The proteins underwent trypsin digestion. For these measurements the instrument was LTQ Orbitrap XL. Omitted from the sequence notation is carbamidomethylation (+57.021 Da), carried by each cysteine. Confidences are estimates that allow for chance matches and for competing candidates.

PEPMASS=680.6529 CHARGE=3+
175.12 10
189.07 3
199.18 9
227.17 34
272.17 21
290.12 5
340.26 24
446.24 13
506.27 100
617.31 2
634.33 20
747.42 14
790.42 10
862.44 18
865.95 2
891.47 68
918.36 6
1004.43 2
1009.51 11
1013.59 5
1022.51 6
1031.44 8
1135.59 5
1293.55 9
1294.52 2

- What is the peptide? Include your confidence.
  {"MGTPCHYALFDLQPSFR": "99%"}

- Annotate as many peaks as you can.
  * 175.12 = y1
* 189.07 = b2
* 290.12 = b3
* 506.27 = y4
* 617.31 = y5-NH3
* 634.33 = y5
* 747.42 = y6
* 862.44 = y7
* 918.36 = b8
* 1009.51 = y8
* 1031.44 = b9
* 1293.55 = b11

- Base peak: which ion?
  That's y4 at m/z 506.27, in other words the last 4 residues (PSFR), charge 1+.

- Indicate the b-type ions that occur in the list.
  b2, b3, b8, b9 and b11.

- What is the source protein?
  Co-chaperone protein HscB homolog (hscB, Q88PK5), residues 1 to 17.